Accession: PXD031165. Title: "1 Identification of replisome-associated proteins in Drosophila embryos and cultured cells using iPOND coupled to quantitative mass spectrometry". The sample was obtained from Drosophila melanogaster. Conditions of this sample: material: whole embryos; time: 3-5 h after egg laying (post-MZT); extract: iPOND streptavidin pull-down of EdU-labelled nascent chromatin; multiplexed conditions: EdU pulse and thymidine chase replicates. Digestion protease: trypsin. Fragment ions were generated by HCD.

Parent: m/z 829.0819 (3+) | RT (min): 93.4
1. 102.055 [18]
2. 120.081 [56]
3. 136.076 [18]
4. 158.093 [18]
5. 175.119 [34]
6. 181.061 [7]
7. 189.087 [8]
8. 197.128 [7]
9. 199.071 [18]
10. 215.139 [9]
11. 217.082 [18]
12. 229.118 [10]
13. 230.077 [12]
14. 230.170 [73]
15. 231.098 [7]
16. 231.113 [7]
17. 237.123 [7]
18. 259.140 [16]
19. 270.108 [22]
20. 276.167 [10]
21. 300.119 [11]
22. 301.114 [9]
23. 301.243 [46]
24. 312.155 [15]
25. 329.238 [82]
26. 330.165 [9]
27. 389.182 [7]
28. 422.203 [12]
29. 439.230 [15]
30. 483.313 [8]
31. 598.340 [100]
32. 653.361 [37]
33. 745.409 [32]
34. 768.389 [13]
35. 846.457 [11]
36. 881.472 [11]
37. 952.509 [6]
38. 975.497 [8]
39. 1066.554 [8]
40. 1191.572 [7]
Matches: {"(tmt)-VPGDFTESEIDNALDTLYTR": "high, 99%"}
PTMs: a TMT 6/10/11-plex tag on the N-terminus; Monoisotopic mass: 2484.2223 Da; Mass error: +0.6 ppm; Explained intensity: 95%; Backbone bonds with an ion: 15 of 19; Stretches of unproven order: P2-G3, S8-E9, I10-D11, T16-L17
Peak assignments: [(598.340, "b4"), (329.238, "b1"), (230.170, "tag ion"), (120.081, "Imm-F"), (301.243, "a1"), (653.361, "y5"), (175.119, "y1"), (745.409, "b5"), (270.108, "int PGD"), (217.082, "int ES"), (136.076, "Imm-Y"), (199.071, "int ES-H2O"), (158.093, "y1-NH3"), (102.055, "Imm-E"), (259.140, "y2-NH3"), (439.230, "y3"), (312.155, "int SEI-H2O"), (768.389, "y6"), (230.077, "int DN"), (422.203, "y3-NH3"), (846.457, "b6"), (881.472, "y7"), (229.118, "int ID"), (276.167, "y2"), (215.139, "int TL"), (301.114, "int DNA"), (330.165, "int SEI"), (483.313, "b3"), (189.087, "int ES-CO"), (1066.554, "y9"), (975.497, "b7"), (231.098, "int TE"), (1191.572, "b9"), (197.128, "int TL-H2O"), (952.509, "y8")]